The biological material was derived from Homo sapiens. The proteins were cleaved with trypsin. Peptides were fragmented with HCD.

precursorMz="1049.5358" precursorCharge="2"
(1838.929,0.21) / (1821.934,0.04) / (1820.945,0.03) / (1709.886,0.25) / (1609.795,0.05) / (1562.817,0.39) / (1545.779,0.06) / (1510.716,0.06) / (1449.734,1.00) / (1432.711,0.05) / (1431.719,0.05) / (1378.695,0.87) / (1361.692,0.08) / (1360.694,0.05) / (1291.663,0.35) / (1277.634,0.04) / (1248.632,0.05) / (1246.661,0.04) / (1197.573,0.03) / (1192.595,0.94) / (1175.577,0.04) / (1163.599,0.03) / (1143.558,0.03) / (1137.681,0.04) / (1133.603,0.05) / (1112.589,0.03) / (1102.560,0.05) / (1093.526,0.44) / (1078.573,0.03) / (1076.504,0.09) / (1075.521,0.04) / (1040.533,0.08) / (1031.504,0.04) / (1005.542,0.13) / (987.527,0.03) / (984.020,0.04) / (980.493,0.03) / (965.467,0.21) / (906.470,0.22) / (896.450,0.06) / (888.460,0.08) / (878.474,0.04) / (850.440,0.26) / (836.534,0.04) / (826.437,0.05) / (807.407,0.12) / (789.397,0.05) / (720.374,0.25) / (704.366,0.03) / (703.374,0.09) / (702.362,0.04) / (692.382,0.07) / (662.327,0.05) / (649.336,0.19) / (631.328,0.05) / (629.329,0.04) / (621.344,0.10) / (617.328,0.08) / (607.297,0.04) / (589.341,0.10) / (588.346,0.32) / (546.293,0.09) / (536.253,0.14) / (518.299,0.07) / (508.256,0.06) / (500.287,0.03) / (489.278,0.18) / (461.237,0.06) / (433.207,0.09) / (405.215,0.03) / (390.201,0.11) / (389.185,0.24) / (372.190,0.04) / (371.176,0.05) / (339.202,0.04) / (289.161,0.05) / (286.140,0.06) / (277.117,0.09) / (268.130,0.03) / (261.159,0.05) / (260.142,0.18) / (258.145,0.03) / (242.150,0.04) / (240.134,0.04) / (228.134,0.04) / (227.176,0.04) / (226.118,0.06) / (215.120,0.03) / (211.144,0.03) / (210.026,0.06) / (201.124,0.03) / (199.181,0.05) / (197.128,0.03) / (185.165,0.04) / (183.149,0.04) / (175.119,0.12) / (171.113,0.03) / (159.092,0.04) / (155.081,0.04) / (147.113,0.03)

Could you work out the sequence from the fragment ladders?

The neutral mass calculated from the precursor m/z 1049.5358 and charge 2+ is 2097.057 Da.

The y-ion series, read from the C-terminus, with a start of 19.018 (water plus a proton):
y1 175.119: +156.101 = R
y2 289.161: +114.042 = N
y4 489.278: +200.117 = a gap consistent with L/I + S, or T + V
y5 588.346: +99.068 = V
y6 703.374: +115.028 = D
y7 850.440: +147.066 = F
y8 965.467: +115.027 = D
y9 1093.526: +128.059 = Q
y10 1192.595: +99.069 = V
y11 1291.663: +99.068 = V
y12 1378.695: +87.032 = S
y13 1449.734: +71.039 = A
y14 1562.817: +113.083 = L/I
y15 1709.886: +147.069 = F
y16 1838.929: +129.043 = E
Between the last y ion and the whole peptide (MH+): 259.14 = a gap consistent with K + M

The b-ion series, read from the N-terminus, with a start of 1.007 (one proton):
b2 260.142: +259.135 = a gap consistent with K + M
b3 389.185: +129.043 = E
b4 536.253: +147.068 = F
b5 649.336: +113.083 = L/I
b6 720.374: +71.038 = A
b7 807.407: +87.033 = S
b8 906.470: +99.063 = V
b9 1005.542: +99.072 = V
b10 1133.603: +128.061 = Q
b11 1248.632: +115.029 = D
b13 1510.716: +262.084 = a gap consistent with D + F, or M + M
b14 1609.795: +99.079 = V

Together the steps give [259.135 Da]EFLASVVQDFDV[200.117 Da]NR, with each open stretch written as its mass. Leu and Ile weigh the same, so both are written L.

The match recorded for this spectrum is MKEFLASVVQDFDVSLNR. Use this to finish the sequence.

259.135 Da is MK, whose residues add up to 259.135.
200.117 Da is SL, whose residues add up to 200.116.
Total: 2097.056 Da calculated, 2097.057 Da from the precursor.

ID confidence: 0.99
Peak annotations: y1 175.119; internal SL 201.124; internal VQ 228.134; internal KE-H2O 240.134; internal KE 258.145; b2 260.142; internal FL 261.159; internal EF 277.117; y2 289.161; b3-H2O 371.176; internal EFL-H2O 372.190; b3 389.185; internal EFL 390.201; internal KEF 405.215; internal EFLA 461.237; y4 489.278; a4 508.256; internal KEFL 518.299; b4 536.253; y5 588.346; a5 621.344; b5-H2O 631.328; b5 649.336; a6 692.382; b6-H2O 702.362; y6 703.374; b6 720.374; b7-H2O 789.397; b7 807.407; y7 850.440; a8 878.474; b8-H2O 888.460; b16-H2O++ 896.450; b8 906.470; y8 965.467; y17++ 984.020; b9-H2O 987.527; b9 1005.542; parent-H2O++ 1040.533; y9-H2O 1075.521; y9-NH3 1076.504; y9 1093.526; b10 1133.603; y10-NH3 1175.577; y10 1192.595; b11 1248.632; y11 1291.663; y12-H2O 1360.694; y12 1378.695; y13-H2O 1431.719; y13-NH3 1432.711; y13 1449.734; b13 1510.716; y14-NH3 1545.779; y14 1562.817; b14 1609.795; y15 1709.886; y16 1838.929